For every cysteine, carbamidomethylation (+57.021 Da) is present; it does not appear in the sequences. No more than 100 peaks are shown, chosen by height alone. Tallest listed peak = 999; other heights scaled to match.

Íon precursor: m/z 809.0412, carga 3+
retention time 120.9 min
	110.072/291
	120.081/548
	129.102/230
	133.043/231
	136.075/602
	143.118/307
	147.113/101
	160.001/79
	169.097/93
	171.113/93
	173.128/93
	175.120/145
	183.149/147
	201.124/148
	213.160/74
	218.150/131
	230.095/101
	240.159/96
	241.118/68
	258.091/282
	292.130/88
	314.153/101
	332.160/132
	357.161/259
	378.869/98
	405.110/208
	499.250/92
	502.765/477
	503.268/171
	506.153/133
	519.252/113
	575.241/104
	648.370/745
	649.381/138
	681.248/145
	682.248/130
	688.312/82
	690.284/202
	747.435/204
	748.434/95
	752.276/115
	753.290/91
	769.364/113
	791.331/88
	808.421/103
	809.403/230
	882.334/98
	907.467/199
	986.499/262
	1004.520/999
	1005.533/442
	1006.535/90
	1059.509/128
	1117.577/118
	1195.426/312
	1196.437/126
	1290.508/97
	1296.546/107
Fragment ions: 120.081 is imm. F, 129.102 is y(1)-H2O, 133.043 is imm. C(cam), 143.118 is int VA-CO, 147.113 is y(1), 171.113 is int VA, 173.128 is a(2), 201.124 is b(2), 218.150 is y(2), 230.095 is int PC-CO, 258.091 is int PC, 314.153 is int PFS-H2O, 332.160 is int PFS, 357.161 is int PCV, 405.110 is int CED, 502.765 is y(9)++, 503.268 is y(9)++ isotope, 506.153 is int DTCE, 575.241 is b(5), 648.370 is y(6), 688.312 is int PCVPFS, 690.284 is b(6), 747.435 is y(7), 748.434 is y(7) isotope, 791.331 is b(7), 907.467 is y(8), 986.499 is y(9)-H2O, 1004.520 is y(9), 1195.426 is b(10), 1196.437 is b(10) isotope, 1290.508 is b(11)-H2O
Possible sequences:
  LSQDMDTCEDILPCVPFSVAK | firm
Modified residues: only the fixed ones; Chemical formula: C103H165N25O36S3; Matched intensity: 64%; Backbone bonds with an ion: 11 of 20; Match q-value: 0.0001; Organism: Homo sapiens

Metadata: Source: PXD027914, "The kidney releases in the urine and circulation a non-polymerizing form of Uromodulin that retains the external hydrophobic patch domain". The sample analysed here came from Homo sapiens. Digest: trypsin. Which fragmentation method? HCD.